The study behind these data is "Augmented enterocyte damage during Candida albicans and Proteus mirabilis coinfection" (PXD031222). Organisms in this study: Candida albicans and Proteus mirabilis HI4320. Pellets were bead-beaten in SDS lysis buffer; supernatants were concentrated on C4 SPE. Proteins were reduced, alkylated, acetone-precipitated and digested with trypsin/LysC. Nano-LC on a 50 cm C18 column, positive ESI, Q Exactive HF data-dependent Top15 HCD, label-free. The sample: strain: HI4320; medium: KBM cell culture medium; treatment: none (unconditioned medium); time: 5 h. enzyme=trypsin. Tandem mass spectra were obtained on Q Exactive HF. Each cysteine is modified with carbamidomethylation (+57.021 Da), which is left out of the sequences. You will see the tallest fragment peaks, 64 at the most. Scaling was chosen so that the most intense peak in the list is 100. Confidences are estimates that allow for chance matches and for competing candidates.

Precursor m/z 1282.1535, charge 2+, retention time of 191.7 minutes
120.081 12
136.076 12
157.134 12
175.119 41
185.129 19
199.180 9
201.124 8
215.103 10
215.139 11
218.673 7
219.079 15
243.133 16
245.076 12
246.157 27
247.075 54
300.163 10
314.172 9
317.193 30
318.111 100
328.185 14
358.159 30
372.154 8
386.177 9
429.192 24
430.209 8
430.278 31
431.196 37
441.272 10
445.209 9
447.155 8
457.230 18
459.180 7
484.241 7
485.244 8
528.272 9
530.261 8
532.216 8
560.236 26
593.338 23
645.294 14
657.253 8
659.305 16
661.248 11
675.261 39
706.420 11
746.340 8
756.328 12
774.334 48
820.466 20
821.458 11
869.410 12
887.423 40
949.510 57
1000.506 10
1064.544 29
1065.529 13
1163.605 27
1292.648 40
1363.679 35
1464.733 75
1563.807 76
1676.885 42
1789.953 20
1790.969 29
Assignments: y1 +R 175.119; y2 +A 246.157; y3 +A 317.193; y4 +L 430.278; y5 +Y 593.338; y6 +L 706.420; y7 +N 820.466; y8 +E 949.510; y9 +D 1064.544; y10 +V 1163.605; y11 +E 1292.648; y12 +A 1363.679; y13 +T 1464.733; y14 +V 1563.807; y15 +I 1676.885; y16 +L 1789.953; b2 +DM 247.075; b3 +A 318.111; b4 +L 431.196; b5 +E 560.236; b6 +D 675.261; b7 +V 774.334; b8 +L 887.423; b9 +I 1000.506; y3-17 300.163; b6-18 657.253; b7-18 756.328; b8-18 869.410; a2 219.079; a7 746.340; internal AL-28 157.134; internal AL 185.129; internal VT 201.124; internal DV 215.103; internal LE-28 215.139; internal LE 243.133; internal ED 245.076; internal ALE 314.172; internal DVL 328.185; internal LED 358.159; internal DVLI 441.272; internal MALE 445.209; internal LEDV 457.230; immonium Y 136.076; y16 13C 1790.969
Possible peptides: {"DMALEDVLIVTAEVDENLYLAAR": 0.99}
Molecular formula: C112H183N27O39S
Matched intensity: 86%
Bonds covered: 21 of 22
Protein match: Large ribosomal subunit protein uL4 (rplD, B4F1I5)
Residues: 140-162
Species: Proteus mirabilis
Measured neutral mass: 2562.292 Da
Order taken from the database: D1-M2